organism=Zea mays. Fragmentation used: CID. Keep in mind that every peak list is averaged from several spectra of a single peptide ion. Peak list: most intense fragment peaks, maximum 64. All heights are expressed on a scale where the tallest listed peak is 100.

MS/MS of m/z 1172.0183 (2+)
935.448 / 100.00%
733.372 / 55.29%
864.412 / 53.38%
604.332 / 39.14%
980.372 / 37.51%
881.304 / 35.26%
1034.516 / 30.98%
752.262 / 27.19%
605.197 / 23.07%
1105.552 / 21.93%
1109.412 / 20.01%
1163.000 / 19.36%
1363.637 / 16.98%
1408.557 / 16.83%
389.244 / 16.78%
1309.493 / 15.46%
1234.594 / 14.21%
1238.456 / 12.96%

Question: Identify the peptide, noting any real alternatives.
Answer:
1) SSDGEEFEVEEAVAMESQTIR (99%)

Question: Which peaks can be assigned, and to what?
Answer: 935.448 y8, 733.372 y6, 864.412 y7, 604.332 y5, 980.372 b9, 881.304 b8, 1034.516 y9, 752.262 b7, 605.197 b6, 1105.552 y10, 1109.412 b10, 1163.000 prec-18^2, 1363.637 y12, 1408.557 b13, 389.244 y3, 1309.493 b12, 1234.594 y11, 1238.456 b11

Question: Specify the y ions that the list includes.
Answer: y3, y5, y6, y7, y8, y9, y10, y11 and y12.